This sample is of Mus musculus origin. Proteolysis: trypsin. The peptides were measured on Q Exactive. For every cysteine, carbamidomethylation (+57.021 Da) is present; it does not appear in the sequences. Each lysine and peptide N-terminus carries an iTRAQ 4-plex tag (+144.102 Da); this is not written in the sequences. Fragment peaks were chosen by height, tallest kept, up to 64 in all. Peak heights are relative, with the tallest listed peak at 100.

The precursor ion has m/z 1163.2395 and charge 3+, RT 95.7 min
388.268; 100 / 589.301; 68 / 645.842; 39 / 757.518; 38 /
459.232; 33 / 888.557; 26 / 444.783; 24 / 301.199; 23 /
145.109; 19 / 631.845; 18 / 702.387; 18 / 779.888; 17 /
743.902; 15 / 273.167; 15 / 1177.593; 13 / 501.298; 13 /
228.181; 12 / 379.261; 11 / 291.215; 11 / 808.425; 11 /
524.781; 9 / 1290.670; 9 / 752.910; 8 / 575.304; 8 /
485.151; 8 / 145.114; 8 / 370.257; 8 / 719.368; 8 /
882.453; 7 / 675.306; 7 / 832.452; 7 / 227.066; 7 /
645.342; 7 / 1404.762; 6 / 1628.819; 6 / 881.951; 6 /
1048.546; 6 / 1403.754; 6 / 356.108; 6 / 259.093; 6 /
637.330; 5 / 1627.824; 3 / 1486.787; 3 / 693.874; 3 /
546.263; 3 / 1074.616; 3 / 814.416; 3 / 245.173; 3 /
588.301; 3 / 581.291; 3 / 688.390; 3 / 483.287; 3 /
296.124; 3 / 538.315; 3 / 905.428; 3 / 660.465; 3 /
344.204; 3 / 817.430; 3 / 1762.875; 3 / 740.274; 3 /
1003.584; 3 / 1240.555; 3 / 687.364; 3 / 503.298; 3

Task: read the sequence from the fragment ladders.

Neutral precursor mass: 3486.697 Da, from m/z 1163.2395 at charge 3+.

y series from the C-terminal end, starting value H2O + H+ (19.018):
y1 291.215: +272.197 = K(+144.10)
y2 388.268: +97.053 = P
y3 660.465: +272.197 = K(+144.10)
y4 757.518: +97.053 = P
y5 888.557: +131.039 = M
y6 1003.584: +115.027 = D
y7 1074.616: +71.032 = A
End of the y ladder to MH+: 2413.09 = a stretch of undetermined residues

b ladder from the N-terminus, baseline proton = 1.007:
b1 273.167: +272.160 = Q with the terminal +144.10
b2 344.204: +71.037 = A
b3 459.232: +115.028 = D
b4 546.263: +87.031 = S
b5 675.306: +129.043 = E
b7 1048.546: +373.240 = a gap that may be K(+144.10) + T (this step gives no order)
b8 1177.593: +129.047 = E
b9 1290.670: +113.077 = L/I
b10 1403.754: +113.084 = L/I
b(n) 1762.875: +359.121 = a stretch of undetermined residues

Between the cleavages of b 1762.875 and y 1074.616, by the precursor mass: 651.22 = a stretch of undetermined residues

Putting the steps together: QADSE[373.240 Da]ELL[359.121 Da][651.22 Da]ADMPKPK. This is not a full sequence. Leu and Ile weigh the same, so both are written L.

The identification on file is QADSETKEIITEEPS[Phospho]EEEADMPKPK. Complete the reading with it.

The gap of 373.240 is TK[iTRAQ4plex], calculated 373.245.
The gap of 359.121 is TEE, calculated 359.133.
The gap of 651.22 is PS[Phospho]EEE, calculated 651.179.
Whole peptide: calculated 3486.681 Da, measured 3486.697.

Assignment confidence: very strong
Assignments:
m/z 145.109: tag ion
m/z 245.173: a1
m/z 259.093: int EE
m/z 273.167: b1
m/z 291.215: y1
m/z 344.204: b2
m/z 370.257: y2-18
m/z 379.261: y4^2
m/z 388.268: y2
m/z 444.783: y5^2
m/z 459.232: b3
m/z 501.298: int MPK
m/z 524.781: b7^2
m/z 546.263: b4
m/z 589.301: b8^2
m/z 637.330: b9-17^2
m/z 645.842: b9^2
m/z 660.465: y3
m/z 675.306: b5
m/z 693.874: b10-17^2
m/z 702.387: b10^2
m/z 743.902: b11-18^2
m/z 752.910: b11^2
m/z 757.518: y4
m/z 808.425: b12-18^2
m/z 814.416: y12-98^2
m/z 817.430: b12^2
m/z 881.951: b13^2
m/z 882.453: b13^2 isotope
m/z 888.557: y5
m/z 1003.584: y6
m/z 1048.546: b7
m/z 1074.616: y7
m/z 1177.593: b8
m/z 1290.670: b9
m/z 1403.754: b10
m/z 1404.762: b10 isotope
m/z 1486.787: b11-18
m/z 1627.824: y12-98
m/z 1628.819: y12-98 isotope
m/z 1762.875: b13